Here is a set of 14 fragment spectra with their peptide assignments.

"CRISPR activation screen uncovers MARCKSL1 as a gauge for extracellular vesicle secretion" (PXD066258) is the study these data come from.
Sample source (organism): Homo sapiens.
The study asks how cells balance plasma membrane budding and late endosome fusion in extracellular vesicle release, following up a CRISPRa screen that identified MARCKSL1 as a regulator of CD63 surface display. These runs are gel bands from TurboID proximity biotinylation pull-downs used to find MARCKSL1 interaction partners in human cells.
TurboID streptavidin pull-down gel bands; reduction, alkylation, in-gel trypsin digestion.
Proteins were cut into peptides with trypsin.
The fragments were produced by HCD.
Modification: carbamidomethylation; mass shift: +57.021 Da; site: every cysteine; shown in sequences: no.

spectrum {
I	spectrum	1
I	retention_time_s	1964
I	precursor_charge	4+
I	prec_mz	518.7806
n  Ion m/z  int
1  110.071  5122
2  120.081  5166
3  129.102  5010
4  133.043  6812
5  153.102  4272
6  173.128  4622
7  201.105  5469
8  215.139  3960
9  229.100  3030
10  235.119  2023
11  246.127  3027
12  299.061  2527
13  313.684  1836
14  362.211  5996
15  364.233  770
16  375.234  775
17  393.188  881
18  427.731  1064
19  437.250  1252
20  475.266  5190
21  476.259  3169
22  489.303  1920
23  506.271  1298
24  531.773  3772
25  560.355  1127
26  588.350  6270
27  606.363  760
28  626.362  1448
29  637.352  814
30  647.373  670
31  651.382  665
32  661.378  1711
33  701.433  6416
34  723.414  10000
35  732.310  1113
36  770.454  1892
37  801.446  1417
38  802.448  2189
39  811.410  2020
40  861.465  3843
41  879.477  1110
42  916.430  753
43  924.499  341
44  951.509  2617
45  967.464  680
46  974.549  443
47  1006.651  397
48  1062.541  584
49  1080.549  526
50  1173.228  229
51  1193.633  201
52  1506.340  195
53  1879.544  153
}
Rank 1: EIIHLLCIEPMPHSAIAK [90%]
Assigned peaks: 489.303 = y5; 626.362 = y6; 313.684 = y6²⁺; 723.414 = y7; 362.211 = y7²⁺; 427.731 = y8²⁺; 951.509 = y9; 476.259 = y9²⁺; 1080.549 = y10; 1193.633 = y11; 606.363 = b5; 879.477 = b7; 129.102 = y1-H2O; 1062.541 = y10-H2O; 531.773 = y10-H2O²⁺; 475.266 = b4-H2O; 588.350 = b5-H2O; 701.433 = b6-H2O; 861.465 = b7-H2O; 974.549 = b8-H2O; 215.139 = a2; 201.105 = internal PM-CO; 229.100 = internal PM; 235.119 = internal PH; 364.233 = internal IIH; 393.188 = internal PHSA; 506.271 = internal PHSAI; 110.071 = immonium H; 133.043 = immonium C(cam)

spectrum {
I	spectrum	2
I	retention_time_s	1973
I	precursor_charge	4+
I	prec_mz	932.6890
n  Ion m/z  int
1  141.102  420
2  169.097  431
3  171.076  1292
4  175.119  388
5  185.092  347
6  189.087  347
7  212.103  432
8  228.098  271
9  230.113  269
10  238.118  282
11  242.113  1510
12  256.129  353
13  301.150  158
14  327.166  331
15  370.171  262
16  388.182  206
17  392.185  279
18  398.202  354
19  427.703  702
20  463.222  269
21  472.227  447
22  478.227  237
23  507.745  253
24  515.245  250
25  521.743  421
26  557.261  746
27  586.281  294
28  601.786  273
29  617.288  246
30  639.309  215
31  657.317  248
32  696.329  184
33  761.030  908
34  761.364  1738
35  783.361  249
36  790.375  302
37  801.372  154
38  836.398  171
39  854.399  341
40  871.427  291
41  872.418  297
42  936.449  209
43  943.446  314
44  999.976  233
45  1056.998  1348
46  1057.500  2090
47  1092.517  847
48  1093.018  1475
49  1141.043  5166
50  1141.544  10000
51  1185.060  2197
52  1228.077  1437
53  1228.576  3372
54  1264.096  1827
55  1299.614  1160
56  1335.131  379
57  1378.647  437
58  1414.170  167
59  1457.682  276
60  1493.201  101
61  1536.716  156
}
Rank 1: STAPSAAASASASAAASSPAGGGAEALELLEHCGVCRER [90%]
Assigned peaks: 175.119 = y1; 871.427 = y14²⁺; 999.976 = y17²⁺; 1056.998 = y19²⁺; 1092.517 = y20²⁺; 1141.043 = y21²⁺; 761.030 = y21³⁺; 1228.077 = y23²⁺; 189.087 = b2; 515.245 = b6; 586.281 = b7; 657.317 = b8; 171.076 = b2-H2O; 242.113 = b3-H2O; 639.309 = b8-H2O; 212.103 = internal SAA-H2O; 230.113 = internal SAA; 238.118 = internal APS-H2O; 256.129 = internal APS; 301.150 = internal SAAA; 327.166 = internal APSA; 398.202 = internal PSAAA; 761.364 = y21³⁺ M+1; 1057.500 = y19²⁺ M+1; 1093.018 = y20²⁺ M+1; 1141.544 = y21²⁺ M+1; 1228.576 = y23²⁺ M+1

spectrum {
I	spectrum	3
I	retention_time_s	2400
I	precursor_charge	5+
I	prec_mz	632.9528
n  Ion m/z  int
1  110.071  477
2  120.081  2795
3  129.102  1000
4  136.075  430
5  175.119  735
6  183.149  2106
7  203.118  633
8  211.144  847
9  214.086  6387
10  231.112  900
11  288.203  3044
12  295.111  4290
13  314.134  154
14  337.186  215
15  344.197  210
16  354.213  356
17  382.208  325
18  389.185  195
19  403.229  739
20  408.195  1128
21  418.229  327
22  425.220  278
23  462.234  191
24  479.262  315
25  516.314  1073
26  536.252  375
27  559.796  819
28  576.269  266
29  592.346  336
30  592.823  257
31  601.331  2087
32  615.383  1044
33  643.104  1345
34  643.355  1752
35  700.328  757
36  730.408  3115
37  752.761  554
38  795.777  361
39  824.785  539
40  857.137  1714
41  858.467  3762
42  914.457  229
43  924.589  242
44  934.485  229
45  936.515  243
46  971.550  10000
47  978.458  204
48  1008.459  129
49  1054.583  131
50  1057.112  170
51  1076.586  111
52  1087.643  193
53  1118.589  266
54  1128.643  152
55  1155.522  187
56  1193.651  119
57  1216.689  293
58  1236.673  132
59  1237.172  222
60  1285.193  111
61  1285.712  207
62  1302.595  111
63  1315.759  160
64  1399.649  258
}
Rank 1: NGPLPIPSEGSGFTKLHLVESLLSRIPSSK [90%]
Assigned peaks: 418.229 = y4; 1087.643 = y10; 1216.689 = y11; 1315.759 = y12; 1128.643 = y21²⁺; 752.761 = y21³⁺; 795.777 = y22³⁺; 1236.673 = y23²⁺; 824.785 = y23³⁺; 1285.193 = y24²⁺; 857.137 = y24³⁺; 382.208 = b4; 479.262 = b5; 592.346 = b6; 129.102 = y1-H2O; 462.234 = b5-NH3; 354.213 = a4; 110.071 = immonium H; 120.081 = immonium F; 1237.172 = y23²⁺ M+1

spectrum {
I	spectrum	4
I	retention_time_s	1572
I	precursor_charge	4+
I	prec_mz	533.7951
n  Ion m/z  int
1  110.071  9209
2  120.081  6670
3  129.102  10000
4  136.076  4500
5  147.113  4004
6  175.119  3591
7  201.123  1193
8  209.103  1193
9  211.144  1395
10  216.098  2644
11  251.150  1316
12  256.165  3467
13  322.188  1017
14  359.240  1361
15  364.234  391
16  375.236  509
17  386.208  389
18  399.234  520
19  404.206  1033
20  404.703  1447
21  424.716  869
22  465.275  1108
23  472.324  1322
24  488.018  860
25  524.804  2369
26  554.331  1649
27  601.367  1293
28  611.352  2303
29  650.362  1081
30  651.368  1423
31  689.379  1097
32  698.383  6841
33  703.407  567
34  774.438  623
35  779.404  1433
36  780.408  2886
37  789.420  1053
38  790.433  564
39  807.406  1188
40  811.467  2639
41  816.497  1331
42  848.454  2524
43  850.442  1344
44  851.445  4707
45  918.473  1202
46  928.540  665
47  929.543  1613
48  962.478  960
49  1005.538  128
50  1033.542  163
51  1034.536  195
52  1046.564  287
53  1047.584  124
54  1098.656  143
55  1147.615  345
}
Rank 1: LAHALLHTQTKEGMELLAR [99%]
Assigned peaks: 175.119 = y1; 359.240 = y3; 472.324 = y4; 601.367 = y5; 918.473 = y8; 1046.564 = y9; 1147.615 = y10; 322.188 = b3; 386.208 = y7-H2O²⁺; 364.234 = internal LLH; 110.071 = immonium H

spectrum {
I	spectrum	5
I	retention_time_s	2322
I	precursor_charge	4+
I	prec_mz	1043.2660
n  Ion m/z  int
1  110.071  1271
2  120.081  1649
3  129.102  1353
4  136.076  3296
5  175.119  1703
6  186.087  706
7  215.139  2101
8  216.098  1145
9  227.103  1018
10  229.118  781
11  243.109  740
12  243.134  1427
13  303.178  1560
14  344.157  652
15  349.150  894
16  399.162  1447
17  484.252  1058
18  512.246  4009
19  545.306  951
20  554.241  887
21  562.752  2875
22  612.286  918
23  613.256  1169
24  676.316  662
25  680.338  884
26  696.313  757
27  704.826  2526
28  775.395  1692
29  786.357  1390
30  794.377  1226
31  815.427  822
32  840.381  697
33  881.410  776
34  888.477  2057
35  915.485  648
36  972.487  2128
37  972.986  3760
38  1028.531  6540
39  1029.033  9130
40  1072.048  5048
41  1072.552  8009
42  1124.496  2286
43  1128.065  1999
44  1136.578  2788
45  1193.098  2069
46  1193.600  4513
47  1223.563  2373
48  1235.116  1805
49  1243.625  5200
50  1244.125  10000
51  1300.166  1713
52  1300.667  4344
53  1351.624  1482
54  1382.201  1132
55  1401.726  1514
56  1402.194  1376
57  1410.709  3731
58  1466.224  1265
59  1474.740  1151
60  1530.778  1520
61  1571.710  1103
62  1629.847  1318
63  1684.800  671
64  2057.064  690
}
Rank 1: SSSHLPANSQDVQGYITNQSPESIVEEAQGKLTELEQR [90%]
Assigned peaks: 175.119 = y1; 303.178 = y2; 545.306 = y4; 775.395 = y6; 888.477 = y7; 1401.726 = y12; 1530.778 = y13; 1629.847 = y14; 815.427 = y14²⁺; 915.485 = y16²⁺; 1028.531 = y18²⁺; 1072.048 = y19²⁺; 1193.098 = y21²⁺; 1243.625 = y22²⁺; 1300.166 = y23²⁺; 399.162 = b4; 512.246 = b5; 680.338 = b7; 794.377 = b8; 881.410 = b9; 1124.496 = b11; 562.752 = b11²⁺; 1223.563 = b12; 612.286 = b12²⁺; 1351.624 = b13; 676.316 = b13²⁺; 704.826 = b14²⁺; 1571.710 = b15; 786.357 = b15²⁺; 1684.800 = b16; 1235.116 = y22-NH3²⁺; 554.241 = b11-NH3²⁺; 696.313 = b14-NH3²⁺; 484.252 = a5; 186.087 = internal AN; 215.139 = internal IT; 216.098 = internal SQ; 227.103 = internal PE; 229.118 = internal VE; 243.109 = internal NQ; 243.134 = internal EL; 344.157 = internal TNQ; 349.150 = internal QGY; 613.256 = internal PANSQD; 110.071 = immonium H; 136.076 = immonium Y; 1029.033 = y18²⁺ M+1; 1072.552 = y19²⁺ M+1; 1193.600 = y21²⁺ M+1; 1244.125 = y22²⁺ M+1; 1300.667 = y23²⁺ M+1

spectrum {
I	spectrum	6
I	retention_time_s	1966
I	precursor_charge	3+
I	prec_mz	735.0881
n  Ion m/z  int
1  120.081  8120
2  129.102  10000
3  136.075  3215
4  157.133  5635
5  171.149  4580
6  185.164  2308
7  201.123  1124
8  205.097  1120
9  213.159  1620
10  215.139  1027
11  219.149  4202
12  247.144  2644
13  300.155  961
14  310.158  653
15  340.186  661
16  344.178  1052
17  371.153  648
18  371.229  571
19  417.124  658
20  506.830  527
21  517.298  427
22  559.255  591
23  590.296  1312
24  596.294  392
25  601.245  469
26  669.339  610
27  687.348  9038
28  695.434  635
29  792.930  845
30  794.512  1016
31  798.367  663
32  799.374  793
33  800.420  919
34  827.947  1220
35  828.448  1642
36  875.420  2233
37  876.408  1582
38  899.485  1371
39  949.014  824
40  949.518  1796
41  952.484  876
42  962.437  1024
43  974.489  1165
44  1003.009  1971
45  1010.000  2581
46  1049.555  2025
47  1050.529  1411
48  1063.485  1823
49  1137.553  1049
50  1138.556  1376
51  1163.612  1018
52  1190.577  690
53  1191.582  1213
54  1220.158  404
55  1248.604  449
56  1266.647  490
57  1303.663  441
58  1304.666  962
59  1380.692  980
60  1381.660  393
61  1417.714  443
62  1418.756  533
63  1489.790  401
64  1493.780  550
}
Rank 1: FVVKKPELVISYLPPGMASK [90%]
Assigned peaks: 590.296 = y6; 687.348 = y7; 344.178 = y7²⁺; 1050.529 = y10; 1163.612 = y11; 247.144 = b2; 129.102 = y1-H2O; 669.339 = y7-H2O; 219.149 = a2; 340.186 = internal PEL; 120.081 = immonium F; 136.075 = immonium Y

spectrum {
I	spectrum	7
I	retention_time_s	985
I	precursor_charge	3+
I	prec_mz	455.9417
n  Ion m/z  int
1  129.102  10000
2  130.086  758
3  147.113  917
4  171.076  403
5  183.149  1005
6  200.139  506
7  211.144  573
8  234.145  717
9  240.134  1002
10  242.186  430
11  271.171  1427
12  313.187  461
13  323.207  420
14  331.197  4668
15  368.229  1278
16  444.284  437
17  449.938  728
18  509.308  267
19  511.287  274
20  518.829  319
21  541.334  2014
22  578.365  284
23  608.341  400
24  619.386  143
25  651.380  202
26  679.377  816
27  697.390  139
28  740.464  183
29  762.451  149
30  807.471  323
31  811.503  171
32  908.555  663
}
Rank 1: ESLKPAAKPLPSK [99%]
Assigned peaks: 147.113 = y1; 234.145 = y2; 331.197 = y3; 444.284 = y4; 541.334 = y5; 271.171 = y5²⁺; 740.464 = y7; 811.503 = y8; 908.555 = y9; 518.829 = y10²⁺; 697.390 = b7; 129.102 = y1-H2O; 130.086 = y1-NH3; 313.187 = y3-H2O; 608.341 = b6-H2O; 679.377 = b7-H2O; 807.471 = b8-H2O; 509.308 = b10-H2O²⁺; 449.938 = parent-H2O³⁺; 183.149 = internal PL-CO; 200.139 = internal AK; 211.144 = internal PL; 240.134 = internal PAA; 242.186 = internal LK; 368.229 = internal KPAA; 578.365 = internal PAAKPL

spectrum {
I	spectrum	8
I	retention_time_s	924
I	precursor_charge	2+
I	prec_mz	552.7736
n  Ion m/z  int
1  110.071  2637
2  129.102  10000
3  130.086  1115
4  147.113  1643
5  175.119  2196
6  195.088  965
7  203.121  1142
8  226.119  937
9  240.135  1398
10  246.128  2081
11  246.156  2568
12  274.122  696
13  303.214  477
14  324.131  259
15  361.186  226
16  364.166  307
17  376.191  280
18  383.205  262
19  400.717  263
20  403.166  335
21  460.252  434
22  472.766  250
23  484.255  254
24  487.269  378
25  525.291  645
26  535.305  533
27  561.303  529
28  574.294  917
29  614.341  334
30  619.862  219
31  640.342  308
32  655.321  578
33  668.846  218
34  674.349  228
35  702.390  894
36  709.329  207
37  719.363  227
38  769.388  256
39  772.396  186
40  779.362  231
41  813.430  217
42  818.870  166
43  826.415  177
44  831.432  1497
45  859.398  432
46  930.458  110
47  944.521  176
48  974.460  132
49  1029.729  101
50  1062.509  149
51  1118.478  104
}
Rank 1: CLEKNVDAR [90%]
Assigned peaks: 175.119 = y1; 246.156 = y2; 361.186 = y3; 460.252 = y4; 574.294 = y5; 702.390 = y6; 831.432 = y7; 944.521 = y8; 472.766 = y8²⁺; 274.122 = b2; 403.166 = b3; 859.398 = b7; 813.430 = y7-H2O; 246.128 = a2

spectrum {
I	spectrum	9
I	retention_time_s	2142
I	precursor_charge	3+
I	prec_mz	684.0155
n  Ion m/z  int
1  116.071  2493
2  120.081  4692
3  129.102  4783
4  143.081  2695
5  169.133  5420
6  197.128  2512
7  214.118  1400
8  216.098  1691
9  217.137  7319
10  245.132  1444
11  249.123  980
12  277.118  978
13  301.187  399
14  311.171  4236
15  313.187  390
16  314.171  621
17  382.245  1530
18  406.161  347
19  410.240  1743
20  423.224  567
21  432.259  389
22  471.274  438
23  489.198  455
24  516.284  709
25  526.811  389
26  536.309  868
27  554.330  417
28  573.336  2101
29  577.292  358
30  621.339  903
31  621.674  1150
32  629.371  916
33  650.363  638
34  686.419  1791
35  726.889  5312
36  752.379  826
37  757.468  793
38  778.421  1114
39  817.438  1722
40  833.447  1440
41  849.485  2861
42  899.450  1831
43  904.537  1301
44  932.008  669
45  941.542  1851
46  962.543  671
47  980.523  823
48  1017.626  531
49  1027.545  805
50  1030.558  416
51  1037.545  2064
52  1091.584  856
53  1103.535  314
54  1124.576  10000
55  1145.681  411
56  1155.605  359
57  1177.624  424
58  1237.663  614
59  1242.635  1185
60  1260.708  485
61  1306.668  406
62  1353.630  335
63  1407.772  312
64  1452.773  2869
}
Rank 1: NTNSPEFDQLFKLNINR [99%]
Assigned peaks: 516.284 = y4; 629.371 = y5; 757.468 = y6; 904.537 = y7; 1017.626 = y8; 1145.681 = y9; 573.336 = y9²⁺; 1260.708 = y10; 1407.772 = y11; 817.438 = y13²⁺; 216.098 = b2; 120.081 = immonium F

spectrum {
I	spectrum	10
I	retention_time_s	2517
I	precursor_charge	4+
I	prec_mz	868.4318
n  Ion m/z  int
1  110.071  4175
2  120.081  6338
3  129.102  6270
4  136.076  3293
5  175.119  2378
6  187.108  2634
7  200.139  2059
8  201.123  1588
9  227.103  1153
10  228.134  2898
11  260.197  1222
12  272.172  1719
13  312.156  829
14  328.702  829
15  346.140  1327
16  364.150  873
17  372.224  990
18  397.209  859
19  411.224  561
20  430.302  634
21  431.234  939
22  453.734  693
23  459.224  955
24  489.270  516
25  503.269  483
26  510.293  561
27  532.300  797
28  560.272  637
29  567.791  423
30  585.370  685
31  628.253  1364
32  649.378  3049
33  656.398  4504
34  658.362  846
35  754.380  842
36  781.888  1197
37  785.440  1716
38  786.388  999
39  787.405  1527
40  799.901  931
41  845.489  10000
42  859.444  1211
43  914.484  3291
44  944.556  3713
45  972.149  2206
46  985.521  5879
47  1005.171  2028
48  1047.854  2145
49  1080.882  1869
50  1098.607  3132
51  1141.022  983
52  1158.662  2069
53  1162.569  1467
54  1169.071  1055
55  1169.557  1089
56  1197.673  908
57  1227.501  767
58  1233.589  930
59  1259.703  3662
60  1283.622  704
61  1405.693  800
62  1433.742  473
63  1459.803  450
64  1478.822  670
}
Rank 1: GGGLKHVPCVEDEDFIQALDKMMLENLQQR [90%]
Assigned peaks: 175.119 = y1; 431.234 = y3; 658.362 = y5; 787.405 = y6; 1162.569 = y9; 1405.693 = y11; 859.444 = y14²⁺; 1169.071 = y19²⁺; 1233.589 = y20²⁺; 649.378 = b7; 453.734 = b9²⁺; 503.269 = b10²⁺; 567.791 = b11²⁺; 532.300 = b6-H2O; 228.134 = internal GGL; 110.071 = immonium H; 120.081 = immonium F

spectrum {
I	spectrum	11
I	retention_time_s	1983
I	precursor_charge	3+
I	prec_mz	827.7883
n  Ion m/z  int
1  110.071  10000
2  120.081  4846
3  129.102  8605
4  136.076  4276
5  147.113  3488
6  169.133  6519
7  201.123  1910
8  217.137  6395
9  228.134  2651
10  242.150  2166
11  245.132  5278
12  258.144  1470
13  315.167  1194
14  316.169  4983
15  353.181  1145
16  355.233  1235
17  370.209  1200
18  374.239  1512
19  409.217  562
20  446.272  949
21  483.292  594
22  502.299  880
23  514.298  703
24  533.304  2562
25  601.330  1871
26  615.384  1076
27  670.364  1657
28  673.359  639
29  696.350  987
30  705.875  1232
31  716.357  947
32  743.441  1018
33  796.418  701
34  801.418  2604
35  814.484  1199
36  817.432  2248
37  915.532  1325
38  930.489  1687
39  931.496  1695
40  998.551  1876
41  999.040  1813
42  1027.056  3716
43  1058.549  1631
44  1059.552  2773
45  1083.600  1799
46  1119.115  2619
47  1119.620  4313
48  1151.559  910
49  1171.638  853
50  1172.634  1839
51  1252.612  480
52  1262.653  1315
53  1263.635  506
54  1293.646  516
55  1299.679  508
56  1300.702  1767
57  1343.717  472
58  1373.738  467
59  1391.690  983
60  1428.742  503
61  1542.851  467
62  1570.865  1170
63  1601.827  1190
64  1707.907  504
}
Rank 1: LMALGPIRLEQDQTTAQLQVQK [99%]
Assigned peaks: 147.113 = y1; 374.239 = y3; 502.299 = y4; 615.384 = y5; 743.441 = y6; 814.484 = y7; 915.532 = y8; 998.551 = y17²⁺; 1027.056 = y18²⁺; 1083.600 = y19²⁺; 1119.115 = y20²⁺; 245.132 = b2; 316.169 = b3; 129.102 = y1-H2O; 258.144 = y2-NH3; 217.137 = a2; 242.150 = internal ALG; 370.209 = internal QLQ; 1119.620 = y20²⁺ M+1

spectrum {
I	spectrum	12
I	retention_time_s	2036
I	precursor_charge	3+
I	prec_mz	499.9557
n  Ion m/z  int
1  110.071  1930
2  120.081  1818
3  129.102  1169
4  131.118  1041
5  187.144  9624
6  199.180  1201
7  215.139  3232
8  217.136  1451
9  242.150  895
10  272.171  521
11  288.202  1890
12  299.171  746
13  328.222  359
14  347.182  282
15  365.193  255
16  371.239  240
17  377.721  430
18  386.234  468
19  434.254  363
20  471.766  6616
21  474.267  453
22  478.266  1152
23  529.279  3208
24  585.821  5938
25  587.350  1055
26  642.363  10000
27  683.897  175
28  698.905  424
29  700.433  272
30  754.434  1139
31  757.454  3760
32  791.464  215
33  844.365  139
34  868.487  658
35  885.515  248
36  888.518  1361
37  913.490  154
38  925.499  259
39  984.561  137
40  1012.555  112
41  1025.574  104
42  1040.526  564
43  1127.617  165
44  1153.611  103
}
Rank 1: TLLLDGNPFRVPR [99%]
Assigned peaks: 272.171 = y2; 371.239 = y3; 386.234 = y6²⁺; 471.766 = y8²⁺; 529.279 = y9²⁺; 585.821 = y10²⁺; 642.363 = y11²⁺; 698.905 = y12²⁺; 215.139 = b2; 328.222 = b3; 1127.617 = b10; 754.434 = y6-NH3; 377.721 = y6-NH3²⁺; 925.499 = y8-NH3; 1040.526 = y9-NH3; 1153.611 = y10-NH3; 187.144 = a2; 120.081 = immonium F

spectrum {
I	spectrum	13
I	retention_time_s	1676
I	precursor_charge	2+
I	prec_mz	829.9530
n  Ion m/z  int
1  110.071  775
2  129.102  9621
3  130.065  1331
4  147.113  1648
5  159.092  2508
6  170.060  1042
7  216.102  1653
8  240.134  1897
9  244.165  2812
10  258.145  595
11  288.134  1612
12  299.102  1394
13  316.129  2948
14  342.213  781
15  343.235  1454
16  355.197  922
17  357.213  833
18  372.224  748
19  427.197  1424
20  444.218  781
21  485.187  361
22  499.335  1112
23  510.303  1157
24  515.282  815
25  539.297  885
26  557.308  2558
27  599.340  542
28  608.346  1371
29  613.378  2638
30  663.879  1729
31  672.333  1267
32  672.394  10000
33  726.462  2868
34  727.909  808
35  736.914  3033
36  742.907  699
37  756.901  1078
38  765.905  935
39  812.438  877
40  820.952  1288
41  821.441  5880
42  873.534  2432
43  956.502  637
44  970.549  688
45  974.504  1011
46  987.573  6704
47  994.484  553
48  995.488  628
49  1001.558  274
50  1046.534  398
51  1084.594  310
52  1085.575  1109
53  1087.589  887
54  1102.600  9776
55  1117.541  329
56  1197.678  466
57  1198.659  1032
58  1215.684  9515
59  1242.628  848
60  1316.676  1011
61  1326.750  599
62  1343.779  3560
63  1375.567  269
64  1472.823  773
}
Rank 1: WEKLDNFINRPVK [99%]
Assigned peaks: 147.113 = y1; 343.235 = y3; 499.335 = y4; 613.378 = y5; 726.462 = y6; 873.534 = y7; 987.573 = y8; 1102.600 = y9; 1215.684 = y10; 608.346 = y10²⁺; 1343.779 = y11; 672.394 = y11²⁺; 1472.823 = y12; 736.914 = y12²⁺; 316.129 = b2; 557.308 = b4; 672.333 = b5; 1046.534 = b8; 1316.676 = b10; 756.901 = b12²⁺; 129.102 = y1-H2O; 970.549 = y8-NH3; 1084.594 = y9-H2O; 1085.575 = y9-NH3; 1197.678 = y10-H2O; 1198.659 = y10-NH3; 599.340 = y10-H2O²⁺; 1326.750 = y11-NH3; 663.879 = y11-NH3²⁺; 727.909 = y12-H2O²⁺; 427.197 = b3-NH3; 539.297 = b4-H2O; 288.134 = a2; 820.952 = parent-H2O²⁺; 821.441 = parent-NH3²⁺; 240.134 = internal EK-H2O; 258.145 = internal EK; 357.213 = internal KLD; 159.092 = immonium W

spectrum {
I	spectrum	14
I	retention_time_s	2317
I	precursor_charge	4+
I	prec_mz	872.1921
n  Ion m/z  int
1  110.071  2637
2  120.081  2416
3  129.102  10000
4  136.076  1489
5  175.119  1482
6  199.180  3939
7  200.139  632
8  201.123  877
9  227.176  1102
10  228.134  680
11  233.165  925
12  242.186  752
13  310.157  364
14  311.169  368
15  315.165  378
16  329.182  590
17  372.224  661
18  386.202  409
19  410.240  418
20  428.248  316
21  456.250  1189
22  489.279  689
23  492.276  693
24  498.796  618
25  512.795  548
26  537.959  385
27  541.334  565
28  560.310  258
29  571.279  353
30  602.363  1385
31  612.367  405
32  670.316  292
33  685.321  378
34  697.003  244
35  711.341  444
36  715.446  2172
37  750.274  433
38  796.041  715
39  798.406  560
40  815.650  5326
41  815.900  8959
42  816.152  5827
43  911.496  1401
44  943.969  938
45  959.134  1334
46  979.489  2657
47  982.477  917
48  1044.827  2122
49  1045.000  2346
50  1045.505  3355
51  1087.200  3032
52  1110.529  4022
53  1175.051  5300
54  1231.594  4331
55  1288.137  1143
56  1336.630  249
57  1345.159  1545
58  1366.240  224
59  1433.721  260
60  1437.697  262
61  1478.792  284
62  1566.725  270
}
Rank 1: LIKGEAGQNLLEMMACDRLSQSGHMLLNLSR [99%]
Assigned peaks: 175.119 = y1; 489.279 = y4; 602.363 = y5; 715.446 = y6; 492.276 = y8²⁺; 537.959 = y14³⁺; 943.969 = y16²⁺; 979.489 = y17²⁺; 1045.000 = y18²⁺; 697.003 = y18³⁺; 1110.529 = y19²⁺; 1175.051 = y20²⁺; 1231.594 = y21²⁺; 1288.137 = y22²⁺; 1345.159 = y23²⁺; 1437.697 = y25²⁺; 982.477 = y26³⁺; 1087.200 = y29³⁺; 815.650 = y29⁴⁺; 227.176 = b2; 541.334 = b5; 612.367 = b6; 911.496 = b9; 456.250 = b9²⁺; 512.795 = b10²⁺; 1336.630 = y23-NH3²⁺; 199.180 = a2; 200.139 = internal NL-CO; 201.123 = internal LS; 228.134 = internal NL; 242.186 = internal IK; 311.169 = internal LSQ-H2O; 315.165 = internal KGE; 329.182 = internal LSQ; 386.202 = internal KGEA; 428.248 = internal IKGE; 110.071 = immonium H; 815.900 = y29⁴⁺ M+1; 816.152 = y29⁴⁺ M+2; 1045.505 = y18²⁺ M+1